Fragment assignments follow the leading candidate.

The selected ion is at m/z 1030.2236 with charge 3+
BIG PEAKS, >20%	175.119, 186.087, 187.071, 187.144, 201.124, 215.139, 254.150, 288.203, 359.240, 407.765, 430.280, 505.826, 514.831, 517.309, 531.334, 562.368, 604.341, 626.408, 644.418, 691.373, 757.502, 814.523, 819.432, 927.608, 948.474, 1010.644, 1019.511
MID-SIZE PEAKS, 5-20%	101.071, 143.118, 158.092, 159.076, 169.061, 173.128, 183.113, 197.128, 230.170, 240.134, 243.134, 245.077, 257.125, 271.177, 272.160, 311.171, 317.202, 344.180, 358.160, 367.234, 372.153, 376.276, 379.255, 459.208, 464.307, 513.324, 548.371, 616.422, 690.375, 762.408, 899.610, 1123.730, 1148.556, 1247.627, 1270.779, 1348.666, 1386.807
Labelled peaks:
- immonium Q, 101.071
- y1-NH3, 158.092
- int. AS, 159.076
- int. VT-CO, 173.128
- y1, 175.119
- int. VT-H2O, 183.113
- int. GQ, 186.087
- int. DA, 187.071
- int. LT-CO, 187.144
- int. LT-H2O, 197.128
- int. VT, 201.124
- int. LT, 215.139
- tag ion, 230.170
- int. LE, 243.134
- int. ED, 245.077
- int. GLT-H2O, 254.150
- int. AGQ, 257.125
- y2-NH3, 271.177
- int. GLT, 272.160
- y2, 288.203
- b1, 317.202
- int. TLE, 344.180
- int. LED, 358.160
- y3, 359.240
- int. DAGQ, 372.153
- int. TLED, 459.208
- b3-H2O, 513.324
- y5, 517.309
- b3, 531.334
- y6, 604.341
- a4, 616.422
- b4-H2O, 626.408
- b4, 644.418
- y7, 691.373
- b5, 757.502
- y8, 762.408
- b6, 814.523
- y9, 819.432
- a7, 899.610
- b7, 927.608
- y10, 948.474
- b8-H2O, 1010.644
- y11, 1019.511
- b9-H2O, 1123.730
- y12, 1148.556
- y13, 1247.627
- b10, 1270.779
- y14, 1348.666
Candidates, best first:
#1 (+229.16)-SLTILGLTLEDAGQVTVEAEGASSSAALR 99%
Chemical formula: C129[13C]4H227N34[15N]O48 | Monoisotopic mass: 3087.6502 Da | Mass error: -0.4 ppm | Cleavages seen: 20 of 28 | Observed mass: 3087.649 Da | Stretches of unproven order: L2-T3, T8-E10, D11-V15, S25-A26

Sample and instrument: The origin of the sample is Mus musculus. Sample conditions: strain: C57BL/6 background; material: tibialis anterior muscle; health: mixed: healthy and Duchenne muscular dystrophy models; time: 16 weeks of age; multiplexed genotypes: wild type, mdx, mdx52 (3 mice each); fraction: IEF fraction 17. Protease for the digest: trypsin. Fragment spectra were generated by HCD and measured on Q Exactive.